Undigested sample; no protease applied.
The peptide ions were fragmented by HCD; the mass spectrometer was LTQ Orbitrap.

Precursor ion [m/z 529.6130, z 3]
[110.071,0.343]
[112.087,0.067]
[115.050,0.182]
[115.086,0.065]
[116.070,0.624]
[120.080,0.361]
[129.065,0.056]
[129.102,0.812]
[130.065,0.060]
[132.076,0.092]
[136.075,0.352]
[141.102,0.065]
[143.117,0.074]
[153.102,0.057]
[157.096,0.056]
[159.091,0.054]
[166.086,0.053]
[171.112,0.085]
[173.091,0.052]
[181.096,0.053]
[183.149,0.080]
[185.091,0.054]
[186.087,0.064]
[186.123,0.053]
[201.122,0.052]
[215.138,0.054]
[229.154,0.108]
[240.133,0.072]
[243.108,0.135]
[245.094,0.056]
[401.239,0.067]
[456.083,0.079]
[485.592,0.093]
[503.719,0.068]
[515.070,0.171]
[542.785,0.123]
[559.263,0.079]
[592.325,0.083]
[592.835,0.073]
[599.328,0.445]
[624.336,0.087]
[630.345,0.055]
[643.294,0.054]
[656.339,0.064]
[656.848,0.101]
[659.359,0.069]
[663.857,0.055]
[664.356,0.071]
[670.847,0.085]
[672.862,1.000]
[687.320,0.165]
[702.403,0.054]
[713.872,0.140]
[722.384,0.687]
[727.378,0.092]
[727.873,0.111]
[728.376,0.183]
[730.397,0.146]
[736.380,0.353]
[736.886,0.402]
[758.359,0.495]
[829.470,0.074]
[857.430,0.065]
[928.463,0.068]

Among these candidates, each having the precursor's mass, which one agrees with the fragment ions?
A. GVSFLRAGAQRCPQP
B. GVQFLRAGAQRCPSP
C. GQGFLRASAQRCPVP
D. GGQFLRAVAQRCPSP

Option D: GGQFLRAVAQRCPSP. b and y ions matched in the spectrum: 3 for A, 8 for B, 12 for C and 17 for D.

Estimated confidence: confident
Labelled peaks: 112.087 -> immonium R-NH3, 115.050 -> b2, 116.070 -> y1, 120.080 -> immonium F, 143.117 -> int. AV-CO, 171.112 -> int. AV, 185.091 -> y2-H2O, 186.087 -> int. GQ, 243.108 -> b3, 542.785 -> y10^2, 559.263 -> y5, 592.835 -> b11^2, 599.328 -> y11^2, 659.359 -> b6, 663.857 -> y12-H2O^2, 664.356 -> y12-H2O^2+i, 672.862 -> y12^2, 687.320 -> y6, 702.403 -> a7, 727.378 -> b14-H2O^2, 727.873 -> b14-NH3^2, 728.376 -> y13-NH3^2, 730.397 -> b7, 736.380 -> b14^2, 736.886 -> y13^2, 758.359 -> y7, 829.470 -> b8, 857.430 -> y8, 928.463 -> y9